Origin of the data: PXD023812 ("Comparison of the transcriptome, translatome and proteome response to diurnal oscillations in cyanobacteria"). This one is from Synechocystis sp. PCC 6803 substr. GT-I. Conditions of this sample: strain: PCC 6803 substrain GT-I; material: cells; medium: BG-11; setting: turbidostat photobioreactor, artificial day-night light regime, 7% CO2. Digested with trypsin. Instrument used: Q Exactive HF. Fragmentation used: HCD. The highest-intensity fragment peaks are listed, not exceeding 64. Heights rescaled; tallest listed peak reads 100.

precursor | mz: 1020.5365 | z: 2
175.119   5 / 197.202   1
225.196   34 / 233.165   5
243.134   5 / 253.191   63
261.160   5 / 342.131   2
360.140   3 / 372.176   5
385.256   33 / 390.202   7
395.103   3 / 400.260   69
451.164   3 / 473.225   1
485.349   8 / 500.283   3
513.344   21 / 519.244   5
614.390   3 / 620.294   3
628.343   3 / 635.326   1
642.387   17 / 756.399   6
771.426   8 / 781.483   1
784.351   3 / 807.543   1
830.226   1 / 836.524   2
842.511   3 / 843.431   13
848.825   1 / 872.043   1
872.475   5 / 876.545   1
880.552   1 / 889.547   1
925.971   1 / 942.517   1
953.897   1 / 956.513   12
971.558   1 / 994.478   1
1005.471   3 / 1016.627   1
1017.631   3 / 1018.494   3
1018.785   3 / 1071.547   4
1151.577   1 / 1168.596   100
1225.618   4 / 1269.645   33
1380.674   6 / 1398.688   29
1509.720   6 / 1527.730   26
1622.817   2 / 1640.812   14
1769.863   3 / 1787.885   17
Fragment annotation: 175.119 y1 | 225.196 a2 | 233.165 internal-LF-CO | 243.134 internal-LE | 253.191 b2 | 261.160 internal-LF | 342.131 internal-EET-H2O | 360.140 internal-EET | 372.176 internal-LEE | 385.256 y3 | 390.202 internal-FLE | 400.260 b3 | 473.225 internal-LEET | 485.349 a4 | 500.283 y4 | 513.344 b4 | 519.244 internal-FLEE | 614.390 a5 | 628.343 y5 | 635.326 y11++ | 642.387 b5 | 756.399 y6 | 771.426 b6 | 843.431 y7 | 872.475 b7 | 956.513 y8 | 1071.547 y9 | 1151.577 y10-NH3 | 1168.596 y10 | 1269.645 y11 | 1380.674 y12-H2O | 1398.688 y12 | 1509.720 y13-H2O | 1527.730 y13 | 1622.817 y14-H2O | 1640.812 y14 | 1769.863 y15-H2O | 1787.885 y15
Peptide: (+26)-ILFLEETPDLSQQDPIR
Estimated confidence: 90%
Runners-up: none close
Mods: an acetaldehyde adduct on the N-terminus
Theoretical neutral mass: 2039.0575 Da
Share of listed intensity explained: 92%
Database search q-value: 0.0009
Species: Synechocystis sp.
Precursor neutral mass: 2039.058 Da
Stretches of unproven order: I1-L2, P15-I16